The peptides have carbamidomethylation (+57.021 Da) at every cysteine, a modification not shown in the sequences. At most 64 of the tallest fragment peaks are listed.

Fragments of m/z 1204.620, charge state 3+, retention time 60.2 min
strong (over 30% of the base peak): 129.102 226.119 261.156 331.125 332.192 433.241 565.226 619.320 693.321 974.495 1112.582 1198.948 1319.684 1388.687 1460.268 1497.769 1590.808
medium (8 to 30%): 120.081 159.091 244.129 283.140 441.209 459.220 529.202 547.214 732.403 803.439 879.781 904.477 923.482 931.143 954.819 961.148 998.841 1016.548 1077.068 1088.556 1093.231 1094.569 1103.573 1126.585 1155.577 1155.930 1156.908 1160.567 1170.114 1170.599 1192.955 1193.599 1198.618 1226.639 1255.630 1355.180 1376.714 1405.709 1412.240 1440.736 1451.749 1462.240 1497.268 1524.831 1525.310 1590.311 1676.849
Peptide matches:
1) FSTGGDKPAIWLDAGIHAREWVTQATALWTANK, probability 0.99
Mods: none
Peak identities: 120.081 -> immonium F; 129.102 -> y1-18; 159.091 -> immonium W; 244.129 -> y2-17; 261.156 -> y2; 331.125 -> int TGGD; 332.192 -> y3; 433.241 -> y4; 547.214 -> b6-18; 565.226 -> b6; 619.320 -> y5; 693.321 -> b7; 732.403 -> y6; 803.439 -> y7; 923.482 -> y16(2+); 974.495 -> b10; 1077.068 -> y19(2+); 1103.573 -> y10; 1112.582 -> y20(2+); 1126.585 -> y31(3+); 1160.567 -> b11; 1198.618 -> precursor-18(3+); 1198.948 -> precursor-17(3+); 1226.639 -> y22(2+); 1319.684 -> y23(2+); 1388.687 -> b13; 1440.736 -> b27(2+); 1451.749 -> y26-17(2+); 1460.268 -> y26(2+); 1497.268 -> b28(2+); 1497.769 -> b28(2+)+i; 1590.311 -> b29(2+); 1590.808 -> b29(2+)+i

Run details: Material from Homo sapiens was analysed. Digestion of the proteins employed trypsin. Note that fragmentation was by HCD.